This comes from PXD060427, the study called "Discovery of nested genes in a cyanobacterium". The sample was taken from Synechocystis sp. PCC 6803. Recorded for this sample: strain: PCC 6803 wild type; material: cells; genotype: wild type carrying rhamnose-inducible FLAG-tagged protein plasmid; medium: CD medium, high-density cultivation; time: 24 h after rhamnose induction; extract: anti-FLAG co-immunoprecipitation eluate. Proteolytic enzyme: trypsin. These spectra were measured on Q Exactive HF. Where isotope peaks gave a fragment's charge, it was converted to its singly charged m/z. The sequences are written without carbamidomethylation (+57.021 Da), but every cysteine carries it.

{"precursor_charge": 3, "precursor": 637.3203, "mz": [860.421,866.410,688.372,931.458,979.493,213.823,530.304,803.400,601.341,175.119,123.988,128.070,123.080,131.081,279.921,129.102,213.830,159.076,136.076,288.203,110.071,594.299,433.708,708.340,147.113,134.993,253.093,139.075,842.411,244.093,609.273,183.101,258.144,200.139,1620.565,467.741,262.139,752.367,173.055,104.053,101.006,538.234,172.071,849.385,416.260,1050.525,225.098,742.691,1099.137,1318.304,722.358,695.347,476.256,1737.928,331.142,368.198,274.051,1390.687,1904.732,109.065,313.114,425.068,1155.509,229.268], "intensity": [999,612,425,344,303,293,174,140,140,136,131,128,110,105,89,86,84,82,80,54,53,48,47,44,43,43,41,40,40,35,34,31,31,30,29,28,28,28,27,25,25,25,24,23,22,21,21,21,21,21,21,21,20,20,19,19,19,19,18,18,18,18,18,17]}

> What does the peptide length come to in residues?
Residues: 19.

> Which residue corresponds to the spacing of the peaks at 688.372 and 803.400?
For a gap of 115.028, the match is aspartate (D), with residue mass 115.027.

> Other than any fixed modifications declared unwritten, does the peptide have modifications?
No modification to report.

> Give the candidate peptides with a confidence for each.
SAVAHQTGNLAGDSANQLR [99%]

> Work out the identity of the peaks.
175.12 y1, 288.20 y2, 416.26 y3, 530.30 y4, 601.34 y5, 688.37 y6, 803.40 y7, 860.42 y8, 931.46 y9, 159.08 b2, 258.14 b3, 594.30 b6, 695.35 b7, 752.37 b8, 866.41 b9, 433.71 b9^2, 979.49 b10, 1050.53 b11, 842.41 y8-H2O, 849.39 b9-NH3, 131.08 a2, 172.07 internal GN, 173.06 internal GD, 244.09 internal AGD, 110.07 immonium H

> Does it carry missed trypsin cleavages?
Missed cleavages: none.